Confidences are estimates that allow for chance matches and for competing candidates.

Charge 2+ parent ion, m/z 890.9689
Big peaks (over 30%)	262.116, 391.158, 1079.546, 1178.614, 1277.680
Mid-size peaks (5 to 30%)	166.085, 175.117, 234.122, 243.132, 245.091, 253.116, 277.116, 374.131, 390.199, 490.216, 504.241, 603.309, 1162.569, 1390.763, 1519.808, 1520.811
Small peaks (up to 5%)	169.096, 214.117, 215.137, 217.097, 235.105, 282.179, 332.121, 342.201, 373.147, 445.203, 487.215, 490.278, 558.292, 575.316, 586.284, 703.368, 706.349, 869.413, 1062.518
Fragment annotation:
mz,ion
175.12,y1
490.28,y4
706.35,y6
869.41,y7
1079.55,y9
1178.61,y10
1277.68,y11
1390.76,y12
1519.81,y13
262.12,b2
391.16,b3
504.24,b4
603.31,b5
1062.52,y9-NH3
245.09,b2-NH3
373.15,b3-H2O
374.13,b3-NH3
487.22,b4-NH3
586.28,b5-NH3
234.12,a2
575.32,a5
215.14,EI-CO internal
243.13,EI internal
277.12,FE internal
342.20,EIV internal
390.20,FEI internal
1520.81,y13 isotope
Interpretation: NFEIVVPLYSELMAR (prob. 99%)
Elemental formula: C82H129N19O23S
Error: +0.2 ppm
Bonds covered: 9 of 14
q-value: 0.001
Observed mass: 1779.923 Da
Order not shown by the fragments: N1-F2, P7-L8, S10-E11, L12-A14

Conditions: The proteins underwent trypsin digestion. The instrument used was Q Exactive.